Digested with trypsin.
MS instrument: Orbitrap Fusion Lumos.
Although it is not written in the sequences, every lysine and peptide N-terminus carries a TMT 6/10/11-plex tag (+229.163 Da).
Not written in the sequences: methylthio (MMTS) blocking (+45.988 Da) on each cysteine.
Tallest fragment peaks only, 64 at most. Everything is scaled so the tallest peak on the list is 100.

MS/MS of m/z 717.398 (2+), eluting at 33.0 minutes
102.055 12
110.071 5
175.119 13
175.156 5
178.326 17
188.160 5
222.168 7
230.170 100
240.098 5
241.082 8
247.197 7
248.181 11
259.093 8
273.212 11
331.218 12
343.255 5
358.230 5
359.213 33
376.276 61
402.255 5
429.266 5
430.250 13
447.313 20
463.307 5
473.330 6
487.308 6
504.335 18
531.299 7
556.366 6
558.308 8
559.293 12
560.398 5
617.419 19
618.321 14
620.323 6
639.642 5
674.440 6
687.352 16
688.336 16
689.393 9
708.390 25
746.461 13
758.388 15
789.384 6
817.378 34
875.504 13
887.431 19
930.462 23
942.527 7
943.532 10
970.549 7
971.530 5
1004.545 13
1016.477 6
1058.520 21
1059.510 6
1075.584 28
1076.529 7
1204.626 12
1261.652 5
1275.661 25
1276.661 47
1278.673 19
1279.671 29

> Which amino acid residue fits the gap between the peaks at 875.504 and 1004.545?
Spacing 129.041 -> glutamate (E), residue mass 129.043.

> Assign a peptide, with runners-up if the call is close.
EAEEQ(deam)LQK
Confidence: 99%
Other contenders: none close

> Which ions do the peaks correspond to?
376.276 [y1] | 504.335 [y2] | 617.419 [y3] | 746.461 [y4] | 875.504 [y5] | 1004.545 [y6] | 1075.584 [y7] | 359.213 [b1] | 430.250 [b2] | 559.293 [b3] | 688.336 [b4] | 817.378 [b5] | 930.462 [b6] | 1058.520 [b7] | 487.308 [y2-NH3] | 331.218 [a1] | 402.255 [a2] | 531.299 [a3] | 789.384 [a5] | 708.390 [prec-H2O++] | 102.055 [immonium E] | 230.170 [intact tag]

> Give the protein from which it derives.
Plectin (Plec, Q9QXS1), residues 878 to 885.

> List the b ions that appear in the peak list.
b1, b2, b3, b4, b5, b6 and b7.

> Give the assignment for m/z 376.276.
That's y1 at m/z 376.276, in other words the last residue (K), charge 1+.